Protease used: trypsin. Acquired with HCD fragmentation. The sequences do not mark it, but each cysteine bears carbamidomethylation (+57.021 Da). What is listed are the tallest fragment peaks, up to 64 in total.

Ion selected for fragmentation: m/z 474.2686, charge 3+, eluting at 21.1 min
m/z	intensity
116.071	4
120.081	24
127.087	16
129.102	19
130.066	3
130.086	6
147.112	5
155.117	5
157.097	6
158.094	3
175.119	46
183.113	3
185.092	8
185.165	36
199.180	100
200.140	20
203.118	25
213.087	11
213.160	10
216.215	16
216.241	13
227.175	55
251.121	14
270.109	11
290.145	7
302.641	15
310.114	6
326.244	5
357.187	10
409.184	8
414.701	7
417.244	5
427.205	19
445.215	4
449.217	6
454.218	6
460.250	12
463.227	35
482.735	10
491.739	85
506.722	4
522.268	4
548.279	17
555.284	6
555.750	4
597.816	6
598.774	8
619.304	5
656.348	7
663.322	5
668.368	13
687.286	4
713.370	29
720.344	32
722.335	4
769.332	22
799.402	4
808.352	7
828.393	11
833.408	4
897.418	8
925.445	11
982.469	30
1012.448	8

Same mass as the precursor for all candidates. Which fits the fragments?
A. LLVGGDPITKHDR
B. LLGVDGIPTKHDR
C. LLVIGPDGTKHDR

Pick C, LLVIGPDGTKHDR. Series b and y, matched ions: 8 for A, 6 for B and 16 for C.

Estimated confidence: confident
Peak labels:
y1-NH3+ 158.094
y1+ 175.119
int(PD-CO) 185.092
int(LV-CO) 185.165
a2+ 199.180
int(PD) 213.087
int(LV) 213.160
b2+ 227.175
int(GPD) 270.109
y2+ 290.145
b3+ 326.244
y6++ 357.187
y7++ 414.701
y3+ 427.205
y8-H2O++ 454.218
y8++ 463.227
y9-H2O++ 482.735
y9++ 491.739
y10++ 548.279
y11++ 597.816
y5+ 656.348
y6+ 713.370
y7+ 828.393
y8+ 925.445
y9+ 982.469